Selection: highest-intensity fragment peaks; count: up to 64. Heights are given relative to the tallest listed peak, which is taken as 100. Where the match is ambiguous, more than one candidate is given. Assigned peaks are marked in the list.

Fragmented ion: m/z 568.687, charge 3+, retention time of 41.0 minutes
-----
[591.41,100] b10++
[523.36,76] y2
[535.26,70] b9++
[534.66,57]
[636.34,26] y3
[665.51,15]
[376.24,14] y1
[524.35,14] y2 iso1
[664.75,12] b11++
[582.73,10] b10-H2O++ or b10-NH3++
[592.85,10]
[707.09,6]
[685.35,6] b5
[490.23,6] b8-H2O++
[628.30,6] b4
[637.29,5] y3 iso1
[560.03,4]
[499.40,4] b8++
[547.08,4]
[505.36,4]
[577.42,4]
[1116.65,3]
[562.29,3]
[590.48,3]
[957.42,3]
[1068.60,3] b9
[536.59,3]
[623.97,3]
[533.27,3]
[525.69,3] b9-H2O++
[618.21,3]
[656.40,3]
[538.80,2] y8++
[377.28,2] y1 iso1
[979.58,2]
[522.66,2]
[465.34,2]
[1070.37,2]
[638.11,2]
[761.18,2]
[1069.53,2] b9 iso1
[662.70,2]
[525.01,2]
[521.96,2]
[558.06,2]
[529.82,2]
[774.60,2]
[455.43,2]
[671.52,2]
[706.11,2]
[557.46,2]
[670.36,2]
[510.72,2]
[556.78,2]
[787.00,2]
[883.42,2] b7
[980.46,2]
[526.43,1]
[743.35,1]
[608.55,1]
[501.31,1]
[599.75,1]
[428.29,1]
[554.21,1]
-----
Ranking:
* (+229.16)-ITLAGPTNAIFK(+229.16), 99%
Modified residues: a TMT 6/10/11-plex tag on the N-terminus and a TMT 6/10/11-plex tag on K12
Elemental formula: C74[13C]8H136N16[15N]2O20
Explained intensity: 67%
Cleavages seen: 7 of 11
From protein: Poly(rC)-binding protein 2 (PCBP2, Q15366)
Protein's organism: Homo sapiens
Neutral mass: 1703.039 Da
Peptide ends: one end was not made by the enzyme

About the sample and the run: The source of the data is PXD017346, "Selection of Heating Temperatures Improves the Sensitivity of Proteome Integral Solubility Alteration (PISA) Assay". Taxonomy: Homo sapiens. Sample conditions: material: cell line lysate. The digestion used trypsin. Fragmentation was carried out by CID, with Orbitrap Fusion as the instrument. Fragment m/z values are accurate only to about 0.5.